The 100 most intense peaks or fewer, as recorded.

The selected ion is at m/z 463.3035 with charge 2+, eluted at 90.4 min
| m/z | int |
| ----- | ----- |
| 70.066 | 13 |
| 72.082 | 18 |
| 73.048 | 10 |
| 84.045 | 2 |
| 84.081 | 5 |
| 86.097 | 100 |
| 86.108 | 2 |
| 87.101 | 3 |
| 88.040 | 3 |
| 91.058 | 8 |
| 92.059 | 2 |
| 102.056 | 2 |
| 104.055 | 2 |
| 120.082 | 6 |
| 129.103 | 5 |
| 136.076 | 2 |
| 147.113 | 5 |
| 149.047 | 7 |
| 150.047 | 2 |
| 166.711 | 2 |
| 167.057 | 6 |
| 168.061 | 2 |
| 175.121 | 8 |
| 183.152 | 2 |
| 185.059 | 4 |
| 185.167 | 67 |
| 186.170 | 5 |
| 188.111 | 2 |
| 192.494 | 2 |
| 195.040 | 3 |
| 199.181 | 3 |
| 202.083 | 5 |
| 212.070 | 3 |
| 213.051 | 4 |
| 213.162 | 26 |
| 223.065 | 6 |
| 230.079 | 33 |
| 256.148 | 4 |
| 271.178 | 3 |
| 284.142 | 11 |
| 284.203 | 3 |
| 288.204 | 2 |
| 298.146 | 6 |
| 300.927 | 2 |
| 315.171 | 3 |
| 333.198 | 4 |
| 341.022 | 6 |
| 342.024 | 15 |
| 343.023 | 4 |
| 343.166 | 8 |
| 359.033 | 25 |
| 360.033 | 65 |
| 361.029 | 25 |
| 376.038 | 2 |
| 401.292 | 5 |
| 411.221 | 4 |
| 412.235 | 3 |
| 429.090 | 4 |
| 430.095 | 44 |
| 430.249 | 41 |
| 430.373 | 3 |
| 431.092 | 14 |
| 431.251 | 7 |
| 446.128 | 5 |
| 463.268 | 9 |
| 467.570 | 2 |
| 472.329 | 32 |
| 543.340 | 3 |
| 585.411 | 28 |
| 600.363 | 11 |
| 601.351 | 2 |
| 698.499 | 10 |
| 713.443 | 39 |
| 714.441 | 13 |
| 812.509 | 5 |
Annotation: immonium L/I 86.10, a2 185.17, y3 430.25, y6 713.44, b2 213.16, immonium V 72.08, immonium P 70.07, y6 M+1 714.44, y5 600.36, y3 M+1 431.25, y7 812.51, a2 M+1 186.17, y1-H2O 129.10, immonium K-NH3 84.08, y1 147.11, y2 333.20, immonium L/I M+1 87.10, y4 543.34
Match: IVLGLPWK
Confidence in the match: 0.99
PTMs: none
Chemical formula: C47H76N10O9
Precursor error: +13.8 ppm
Matched intensity: 44%
Cleavages seen: 7 of 7

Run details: The sample analysed here came from Homo sapiens. Recorded for this sample: strain: HK-2; material: cells. Protein digestion was performed with trypsin. Measured on Q Exactive (HCD).